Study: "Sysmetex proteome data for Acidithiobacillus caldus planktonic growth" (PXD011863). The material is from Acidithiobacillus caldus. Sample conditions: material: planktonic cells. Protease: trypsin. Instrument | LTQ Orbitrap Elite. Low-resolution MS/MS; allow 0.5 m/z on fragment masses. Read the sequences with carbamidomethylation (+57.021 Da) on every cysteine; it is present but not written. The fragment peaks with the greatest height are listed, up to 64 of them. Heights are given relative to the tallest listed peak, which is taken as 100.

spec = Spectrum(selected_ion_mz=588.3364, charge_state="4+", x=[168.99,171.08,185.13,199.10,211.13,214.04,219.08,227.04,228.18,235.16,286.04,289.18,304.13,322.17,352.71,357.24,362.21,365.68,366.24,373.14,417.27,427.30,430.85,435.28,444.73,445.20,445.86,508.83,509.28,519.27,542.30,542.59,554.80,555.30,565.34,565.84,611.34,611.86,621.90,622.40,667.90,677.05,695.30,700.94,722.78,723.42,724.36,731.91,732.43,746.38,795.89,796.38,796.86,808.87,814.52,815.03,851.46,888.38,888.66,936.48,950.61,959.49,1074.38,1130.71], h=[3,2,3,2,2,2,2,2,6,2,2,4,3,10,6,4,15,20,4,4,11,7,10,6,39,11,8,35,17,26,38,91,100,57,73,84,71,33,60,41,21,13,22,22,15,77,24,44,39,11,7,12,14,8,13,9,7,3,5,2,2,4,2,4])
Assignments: 289.18 -> y3 +AAK, 723.42 -> y7, 362.21 -> y7++, 851.46 -> y8 +Q, 950.61 -> y9 +V, 519.27 -> y10++ +S, 554.80 -> y11++ +A, 611.34 -> y12++ +I, 667.90 -> y13++ +L, 731.91 -> y15++ +GA, 677.05 -> y20+++, 185.13 -> b2 +AL, 322.17 -> b3 +H, 435.28 -> b4 +L, 888.66 -> b8, 444.73 -> b8++, 508.83 -> b10++ +GA, 565.34 -> b11++ +L, 621.90 -> b12++ +I, 700.94 -> b14++ +AS, 814.52 -> b16++ +VQ, 304.13 -> b3-H2O, 417.27 -> b4-H2O, 722.78 -> y21+++ or y15-H2O++, 724.36 -> y7 iso1
Match: ALHLKEPVGALIASVQPHEAAAK
Confidence: 99%
Competing matches: none close
Modified residues: none; Elemental formula: C106H176N30O30; Error: -0.2 ppm; Intensity explained: 54%; Organism: Acidithiobacillus caldus; Measured neutral mass: 2349.316 Da; Order not shown by the fragments: A1-L2, K5-V8, G9-A10, P17-A20, A21-K23